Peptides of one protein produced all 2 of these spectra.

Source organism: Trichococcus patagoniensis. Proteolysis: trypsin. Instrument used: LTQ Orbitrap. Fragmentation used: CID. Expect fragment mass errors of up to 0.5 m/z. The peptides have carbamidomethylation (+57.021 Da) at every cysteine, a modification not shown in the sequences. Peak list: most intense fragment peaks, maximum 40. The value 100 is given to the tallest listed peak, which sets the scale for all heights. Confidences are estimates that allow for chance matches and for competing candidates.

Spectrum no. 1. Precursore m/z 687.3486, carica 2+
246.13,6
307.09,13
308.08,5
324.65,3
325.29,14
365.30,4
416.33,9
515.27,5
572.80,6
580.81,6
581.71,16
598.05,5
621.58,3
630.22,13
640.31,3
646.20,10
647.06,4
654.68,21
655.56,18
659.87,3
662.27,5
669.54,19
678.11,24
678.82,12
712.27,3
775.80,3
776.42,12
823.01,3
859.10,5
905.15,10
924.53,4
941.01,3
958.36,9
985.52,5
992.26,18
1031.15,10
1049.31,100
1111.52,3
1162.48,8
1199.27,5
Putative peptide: NPIGSENM[Oxidation]VGLAR
Certainty: high
Fragment annotation: y2+ at 246.13, y4+ at 416.33, y5+ at 515.27, y6+ at 662.27, y7+ at 776.42, y8+ at 905.15, y9+ at 992.26, y10+ at 1049.31, y11+ at 1162.48, y11++ at 581.71, y12++ at 630.22, b3+ at 325.29, b6+ at 598.05, b7+ at 712.27, b8+ at 859.10, b9+ at 958.36, y11-H2O++ at 572.80, b3-H2O+ at 307.09, b11-NH3+ at 1111.52, precursor-H2O++ at 678.11

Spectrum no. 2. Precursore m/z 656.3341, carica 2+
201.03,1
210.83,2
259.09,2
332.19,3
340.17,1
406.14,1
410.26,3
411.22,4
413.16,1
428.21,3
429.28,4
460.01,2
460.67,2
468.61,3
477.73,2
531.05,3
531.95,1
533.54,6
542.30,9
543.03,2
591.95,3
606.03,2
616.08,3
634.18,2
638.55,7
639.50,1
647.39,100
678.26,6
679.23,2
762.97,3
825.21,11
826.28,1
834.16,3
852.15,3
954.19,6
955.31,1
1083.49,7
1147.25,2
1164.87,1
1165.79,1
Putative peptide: EVEEFFAKGQK
Certainty: high
Fragment annotation: y3+ at 332.19, y5+ at 531.05, y6+ at 678.26, y7+ at 825.21, y8+ at 954.19, y8++ at 477.73, y9+ at 1083.49, y9++ at 542.30, y10++ at 591.95, b5+ at 634.18, b7+ at 852.15, y8-H2O++ at 468.61, b5-H2O+ at 616.08, b7-H2O+ at 834.16, a5+ at 606.03, precursor-H2O++ at 647.39, y5+ isotope at 531.95, y6+ isotope at 679.23, y7+ isotope at 826.28, y8+ isotope at 955.31

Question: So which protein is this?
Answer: Adenylosuccinate lyase (C8U37_11340, A0A2T5IIG7).

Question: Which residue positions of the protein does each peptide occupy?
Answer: EVEEFFAKGQK (250-260), NPIGSENMVGLAR (270-282).

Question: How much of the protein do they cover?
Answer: 24 of its 432 residues (6%).